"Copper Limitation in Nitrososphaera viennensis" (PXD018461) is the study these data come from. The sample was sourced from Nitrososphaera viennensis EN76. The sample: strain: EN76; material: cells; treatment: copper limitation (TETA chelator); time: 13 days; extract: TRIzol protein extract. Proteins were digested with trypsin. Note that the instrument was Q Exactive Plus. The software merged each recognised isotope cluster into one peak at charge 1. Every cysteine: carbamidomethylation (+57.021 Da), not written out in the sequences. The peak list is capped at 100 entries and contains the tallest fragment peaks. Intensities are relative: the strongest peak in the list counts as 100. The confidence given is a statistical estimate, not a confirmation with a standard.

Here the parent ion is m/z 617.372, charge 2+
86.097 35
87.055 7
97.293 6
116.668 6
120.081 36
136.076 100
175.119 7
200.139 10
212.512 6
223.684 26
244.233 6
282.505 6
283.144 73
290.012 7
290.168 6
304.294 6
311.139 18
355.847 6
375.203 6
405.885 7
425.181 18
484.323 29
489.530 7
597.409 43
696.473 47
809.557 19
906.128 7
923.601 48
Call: YFNLVLPLVR
How sure: almost certain
Modifications: none
Share of listed intensity explained: 81%
Backbone bonds with an ion: 6 of 9
Protein match: Putative O-methyltransferase (NVIE_021230, A0A060HMK3)
Protein positions: 143-152
Species: Nitrososphaera viennensis
Measured neutral mass: 1232.729 Da
Order not shown by the fragments: Y1-F2, P7-V9
What each peak is: 86.097: imm L/I | 87.055: imm N | 120.081: imm F | 136.076: imm Y | 175.119: y1 | 283.144: a2 | 311.139: b2 | 375.203: int. FNL | 425.181: b3 | 484.323: y4 | 597.409: y5 | 696.473: y6 | 809.557: y7 | 923.601: y8